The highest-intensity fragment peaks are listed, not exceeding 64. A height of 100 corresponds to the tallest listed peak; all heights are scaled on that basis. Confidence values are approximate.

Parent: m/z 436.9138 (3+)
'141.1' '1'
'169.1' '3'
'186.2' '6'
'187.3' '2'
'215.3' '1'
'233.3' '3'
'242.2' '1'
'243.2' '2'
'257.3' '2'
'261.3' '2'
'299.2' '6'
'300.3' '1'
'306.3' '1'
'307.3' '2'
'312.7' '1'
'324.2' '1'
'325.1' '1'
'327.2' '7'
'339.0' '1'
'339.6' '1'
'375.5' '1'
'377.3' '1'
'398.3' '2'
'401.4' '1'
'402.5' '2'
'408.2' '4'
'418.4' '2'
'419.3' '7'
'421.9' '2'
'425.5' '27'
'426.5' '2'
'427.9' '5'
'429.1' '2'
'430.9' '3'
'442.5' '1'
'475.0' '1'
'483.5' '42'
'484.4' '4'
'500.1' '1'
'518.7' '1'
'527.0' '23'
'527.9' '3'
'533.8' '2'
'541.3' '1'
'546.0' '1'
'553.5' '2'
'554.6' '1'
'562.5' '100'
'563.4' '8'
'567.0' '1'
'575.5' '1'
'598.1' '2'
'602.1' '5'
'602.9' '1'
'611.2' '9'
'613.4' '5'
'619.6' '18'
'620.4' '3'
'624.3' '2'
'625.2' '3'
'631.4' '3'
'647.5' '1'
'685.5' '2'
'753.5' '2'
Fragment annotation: 169.1 -> b2-17, 186.2 -> b2, 257.3 -> b3, 483.5 -> y8^2+, 527.0 -> y9^2+, 562.5 -> y10^2+, 611.2 -> y11-17^2+, 619.6 -> y11^2+
Top hit: ANASVIEILNHK 99%
Molecular formula: C57H97N17O18
Monoisotopic mass: 1307.7197 Da
Backbone bonds with an ion: 4 of 11
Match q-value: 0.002
Neutral mass: 1307.720 Da

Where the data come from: The study's record names Bathymodiolus thermophilus and Bathymodiolus azoricus. Conditions of this sample: material: gill tissue. The proteins underwent trypsin digestion. MS2 resolution: low (0.5 m/z tolerance).